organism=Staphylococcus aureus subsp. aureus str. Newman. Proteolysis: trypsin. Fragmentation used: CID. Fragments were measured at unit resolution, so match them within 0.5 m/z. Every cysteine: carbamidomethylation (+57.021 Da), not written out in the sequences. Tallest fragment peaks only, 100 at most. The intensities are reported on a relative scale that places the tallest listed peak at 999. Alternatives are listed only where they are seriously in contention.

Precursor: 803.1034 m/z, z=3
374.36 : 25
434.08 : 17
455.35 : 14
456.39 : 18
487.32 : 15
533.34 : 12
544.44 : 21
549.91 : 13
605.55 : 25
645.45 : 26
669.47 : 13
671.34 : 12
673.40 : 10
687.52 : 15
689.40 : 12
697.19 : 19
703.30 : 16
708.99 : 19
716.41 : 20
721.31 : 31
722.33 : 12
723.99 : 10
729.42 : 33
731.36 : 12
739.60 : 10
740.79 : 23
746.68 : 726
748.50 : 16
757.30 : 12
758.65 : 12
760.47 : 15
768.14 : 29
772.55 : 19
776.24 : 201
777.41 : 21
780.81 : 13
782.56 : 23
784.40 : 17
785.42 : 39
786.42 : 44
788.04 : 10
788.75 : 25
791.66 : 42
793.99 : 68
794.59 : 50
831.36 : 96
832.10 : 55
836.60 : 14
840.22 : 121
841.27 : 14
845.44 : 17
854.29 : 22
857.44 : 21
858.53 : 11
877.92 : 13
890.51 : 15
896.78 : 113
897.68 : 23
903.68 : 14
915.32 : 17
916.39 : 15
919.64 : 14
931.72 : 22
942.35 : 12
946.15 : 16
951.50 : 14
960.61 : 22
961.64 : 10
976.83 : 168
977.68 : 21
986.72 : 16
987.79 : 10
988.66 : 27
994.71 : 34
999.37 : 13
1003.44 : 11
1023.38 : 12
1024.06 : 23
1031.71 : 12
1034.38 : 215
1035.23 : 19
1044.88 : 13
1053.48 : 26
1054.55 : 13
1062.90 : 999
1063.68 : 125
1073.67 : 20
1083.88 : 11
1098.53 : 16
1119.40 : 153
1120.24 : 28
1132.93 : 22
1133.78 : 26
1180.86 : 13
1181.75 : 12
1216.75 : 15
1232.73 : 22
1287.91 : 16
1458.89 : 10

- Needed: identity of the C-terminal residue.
  Lysine, written K.

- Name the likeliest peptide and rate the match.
  GLIGDCIQPIIEPIKYTTTFK
How sure: 99%

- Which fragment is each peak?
  729.42: b7, 746.68: y19+++, 776.24: y13++, 831.36: y14-H2O++ or y14-NH3++, 840.22: y14++, 857.44: b8, 858.53: b8 M+1, 896.78: y15++, 976.83: y16++, 1034.38: y17++, 1062.90: y18++, 1119.40: y19++